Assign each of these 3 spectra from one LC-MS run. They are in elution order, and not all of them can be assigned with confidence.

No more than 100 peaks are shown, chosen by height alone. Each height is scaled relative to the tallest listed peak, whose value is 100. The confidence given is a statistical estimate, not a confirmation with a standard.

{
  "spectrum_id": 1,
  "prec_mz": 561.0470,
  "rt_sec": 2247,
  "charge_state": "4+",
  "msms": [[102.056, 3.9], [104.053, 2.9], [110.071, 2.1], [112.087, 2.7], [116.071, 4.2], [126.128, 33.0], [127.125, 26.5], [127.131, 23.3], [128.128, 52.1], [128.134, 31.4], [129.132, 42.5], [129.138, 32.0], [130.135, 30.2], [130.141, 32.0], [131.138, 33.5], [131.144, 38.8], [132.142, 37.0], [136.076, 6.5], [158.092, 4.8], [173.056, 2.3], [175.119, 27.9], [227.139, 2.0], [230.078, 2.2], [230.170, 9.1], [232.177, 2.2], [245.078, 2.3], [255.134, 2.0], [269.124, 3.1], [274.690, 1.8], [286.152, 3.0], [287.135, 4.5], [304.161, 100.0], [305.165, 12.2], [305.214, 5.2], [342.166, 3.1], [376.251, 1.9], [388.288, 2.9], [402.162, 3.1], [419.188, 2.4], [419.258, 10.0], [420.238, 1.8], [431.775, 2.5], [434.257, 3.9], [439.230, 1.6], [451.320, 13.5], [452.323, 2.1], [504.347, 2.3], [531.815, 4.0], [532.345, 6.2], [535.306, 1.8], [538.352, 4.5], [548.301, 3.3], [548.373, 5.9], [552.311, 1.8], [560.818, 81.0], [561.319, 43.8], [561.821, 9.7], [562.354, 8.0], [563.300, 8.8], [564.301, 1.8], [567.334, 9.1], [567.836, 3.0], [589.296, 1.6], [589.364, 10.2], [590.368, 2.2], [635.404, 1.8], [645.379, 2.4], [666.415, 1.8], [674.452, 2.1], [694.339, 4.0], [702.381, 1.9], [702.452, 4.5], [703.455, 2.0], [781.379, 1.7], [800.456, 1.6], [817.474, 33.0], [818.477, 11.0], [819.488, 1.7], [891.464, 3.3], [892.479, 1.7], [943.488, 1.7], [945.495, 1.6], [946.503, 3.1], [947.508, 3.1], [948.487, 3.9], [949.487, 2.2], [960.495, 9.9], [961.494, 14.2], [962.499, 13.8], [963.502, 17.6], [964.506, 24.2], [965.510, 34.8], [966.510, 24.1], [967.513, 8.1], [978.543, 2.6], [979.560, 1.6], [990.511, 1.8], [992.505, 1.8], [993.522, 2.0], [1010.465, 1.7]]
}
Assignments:
mz,ion
102.06,E immonium
104.05,M immonium
112.09,R-NH3 immonium
126.13,tag reporter
127.13,tag reporter
127.13,tag reporter
128.13,tag reporter
128.13,tag reporter
129.13,tag reporter
129.14,tag reporter
130.14,tag reporter
130.14,tag reporter
131.14,tag reporter
131.14,tag reporter
132.14,tag reporter
305.21,whole tag
431.78,y(5)++
434.26,b(1)
451.32,y(1)
452.32,y(1) 13C
531.82,y(7)++
535.31,a(2)
538.35,y(2)
563.30,b(2)
564.30,b(2) 13C
567.33,y(8)++
567.84,y(8)++ 13C
635.40,y(3)
645.38,y(10)++
694.34,b(3)
781.38,b(4)
Putative peptide: [TMTpro]-EEMSGNGVAAEARPSK[TMTpro]
Probability correct: 90%
Cleavages seen: 11 of 15 | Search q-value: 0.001
Probably mixed in: [TMTpro]-NIGIDER, 2+, precursor 560.82. Ions: y(1) 175.12, y(2) 304.16, y(3) 419.19, b(2) 532.35, y(5) 589.30, b(3) 589.36, y(6) 702.38, b(4) 702.45, b(5) 817.47

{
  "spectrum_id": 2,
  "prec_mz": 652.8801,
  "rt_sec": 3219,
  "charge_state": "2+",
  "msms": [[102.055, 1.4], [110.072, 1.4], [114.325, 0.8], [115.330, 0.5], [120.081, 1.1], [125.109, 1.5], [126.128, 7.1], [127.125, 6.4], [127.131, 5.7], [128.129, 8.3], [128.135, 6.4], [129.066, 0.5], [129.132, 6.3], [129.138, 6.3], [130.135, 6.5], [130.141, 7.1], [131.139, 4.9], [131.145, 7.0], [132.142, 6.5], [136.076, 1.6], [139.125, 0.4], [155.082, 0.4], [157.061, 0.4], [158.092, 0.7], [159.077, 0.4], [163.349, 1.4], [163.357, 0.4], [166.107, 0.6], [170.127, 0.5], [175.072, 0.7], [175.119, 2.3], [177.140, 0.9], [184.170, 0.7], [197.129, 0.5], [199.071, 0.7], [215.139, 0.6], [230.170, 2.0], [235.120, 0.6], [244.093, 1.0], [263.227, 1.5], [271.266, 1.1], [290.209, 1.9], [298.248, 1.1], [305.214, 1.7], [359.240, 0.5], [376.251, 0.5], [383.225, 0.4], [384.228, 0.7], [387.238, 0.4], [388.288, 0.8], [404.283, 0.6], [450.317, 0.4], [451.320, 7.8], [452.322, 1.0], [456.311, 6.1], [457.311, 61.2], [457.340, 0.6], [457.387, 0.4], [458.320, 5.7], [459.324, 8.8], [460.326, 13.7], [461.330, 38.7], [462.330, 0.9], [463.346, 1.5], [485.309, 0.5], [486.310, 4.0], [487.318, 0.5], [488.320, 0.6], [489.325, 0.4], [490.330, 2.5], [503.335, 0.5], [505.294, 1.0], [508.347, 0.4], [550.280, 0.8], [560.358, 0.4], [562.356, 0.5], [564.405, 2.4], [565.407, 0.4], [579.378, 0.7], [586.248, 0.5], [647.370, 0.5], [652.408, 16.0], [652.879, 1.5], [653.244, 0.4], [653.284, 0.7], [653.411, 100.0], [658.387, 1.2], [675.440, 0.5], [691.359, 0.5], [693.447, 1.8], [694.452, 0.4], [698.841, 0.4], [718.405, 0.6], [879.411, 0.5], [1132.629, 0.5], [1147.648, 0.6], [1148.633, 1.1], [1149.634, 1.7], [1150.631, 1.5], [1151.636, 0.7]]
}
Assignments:
mz,ion
126.13,tag reporter
127.13,tag reporter
127.13,tag reporter
128.13,tag reporter
128.14,tag reporter
129.13,tag reporter
129.14,tag reporter
130.14,tag reporter
130.14,tag reporter
131.14,tag reporter
131.15,tag reporter
132.14,tag reporter
158.09,y(1)-NH3
175.12,y(1)
305.21,whole tag
404.28,b(1)
562.36,a(2)
652.88,precursor++
658.39,y(6)
Putative peptide: [TMTpro]-VWGAGAQRR
Probability correct: 35%
Not ruled out: [TMTpro]-VQDAVELAR (25%)
The fragments do not clearly separate these candidates.

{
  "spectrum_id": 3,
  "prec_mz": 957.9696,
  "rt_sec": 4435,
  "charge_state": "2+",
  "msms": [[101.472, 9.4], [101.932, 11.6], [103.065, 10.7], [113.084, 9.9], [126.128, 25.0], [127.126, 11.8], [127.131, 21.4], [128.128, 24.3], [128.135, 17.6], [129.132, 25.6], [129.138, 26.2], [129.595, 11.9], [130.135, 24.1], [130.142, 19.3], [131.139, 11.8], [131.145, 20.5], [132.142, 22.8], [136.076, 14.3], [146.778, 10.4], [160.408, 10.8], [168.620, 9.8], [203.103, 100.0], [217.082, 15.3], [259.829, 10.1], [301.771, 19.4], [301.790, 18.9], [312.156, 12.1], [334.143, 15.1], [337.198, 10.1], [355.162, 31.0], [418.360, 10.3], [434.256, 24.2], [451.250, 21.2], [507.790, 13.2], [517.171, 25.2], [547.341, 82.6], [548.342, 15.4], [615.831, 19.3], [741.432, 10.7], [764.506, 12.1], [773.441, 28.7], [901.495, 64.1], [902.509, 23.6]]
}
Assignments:
mz,ion
126.13,tag reporter
127.13,tag reporter
127.13,tag reporter
128.13,tag reporter
128.14,tag reporter
129.13,tag reporter
129.14,tag reporter
130.14,tag reporter
130.14,tag reporter
131.14,tag reporter
131.15,tag reporter
132.14,tag reporter
136.08,Y immonium
203.10,y(2)
217.08,internal DT
334.14,y(3)
355.16,internal PEQ
434.26,b(1)
547.34,b(2)
548.34,b(2) 13C
773.44,b(4)
901.50,b(5)
Putative peptide: [TMTpro]-ELPEQIDTSTYMPS
Probability correct: 90%
Cleavages seen: 6 of 13 | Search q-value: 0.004

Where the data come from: The sample is from Arabidopsis thaliana. Sample conditions: material: seedlings; medium: MS solid medium. The enzyme used for digestion was trypsin. Fragmentation was carried out by HCD, with Q Exactive HF as the instrument.